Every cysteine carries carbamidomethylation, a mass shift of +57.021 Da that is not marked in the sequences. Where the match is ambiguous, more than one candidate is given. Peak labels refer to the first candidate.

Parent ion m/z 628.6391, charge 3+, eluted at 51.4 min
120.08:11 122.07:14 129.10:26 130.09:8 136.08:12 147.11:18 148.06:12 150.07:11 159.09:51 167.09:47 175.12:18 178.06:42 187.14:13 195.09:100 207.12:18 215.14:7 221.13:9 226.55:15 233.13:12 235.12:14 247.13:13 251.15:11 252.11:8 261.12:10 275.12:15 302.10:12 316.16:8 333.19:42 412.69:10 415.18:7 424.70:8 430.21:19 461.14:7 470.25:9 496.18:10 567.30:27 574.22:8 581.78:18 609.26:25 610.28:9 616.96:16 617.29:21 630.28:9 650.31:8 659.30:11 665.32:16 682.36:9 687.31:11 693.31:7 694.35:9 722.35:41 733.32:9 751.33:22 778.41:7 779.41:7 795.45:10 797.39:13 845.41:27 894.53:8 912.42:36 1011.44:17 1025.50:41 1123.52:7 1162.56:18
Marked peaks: 147.11 [y(1)+ +K], 333.19 [y(2)+ +W], 470.25 [y(3)+ +H], 567.30 [y(4)+ +P], 797.39 [y(6)+ +ET], 912.42 [y(7)+ +D], 1025.50 [y(8)+ +L], 1162.56 [y(9)+ +H], 581.78 [y(9)++], 845.41 [y(14)++], 195.09 [b(2)+ +GH], 252.11 [b(3)+ +G], 496.18 [b(5)+ +ED], 609.26 [b(6)+ +I], 722.35 [b(7)+ +L], 430.21 [b(8)++ +H], 659.30 [b(12)++], 129.10 [y(1)-H2O+], 130.09 [y(1)-NH3+], 316.16 [y(2)-NH3+], 650.31 [b(12)-H2O++], 167.09 [a(2)+], 694.35 [a(7)+], 207.12 [int. PH-CO], 235.12 [int. PH], 251.15 [int. LH], 302.10 [int. GED], 415.18 [int. GEDI], 159.09 [imm(W)]
Best hit: GHGEDILHLDETPHWK [99%]
Modified residues: none; Calculated monoisotopic mass: 1882.8962 Da; Explained intensity: 61%; Bonds covered: 12 of 15; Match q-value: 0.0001; Source protein: Family 31 glycosyl hydrolase, alpha-glucosidase (Ferpe_1831, H9UED9); Organism: Fervidobacterium pennivorans; Observed mass: 1882.895 Da

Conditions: In terms of species, the sample is from Fervidobacterium pennivorans DSM 9078. Recorded for this sample: strain: DSM 9078; genome: CP003260. The digestion used trypsin. Recorded on Orbitrap Exploris 480.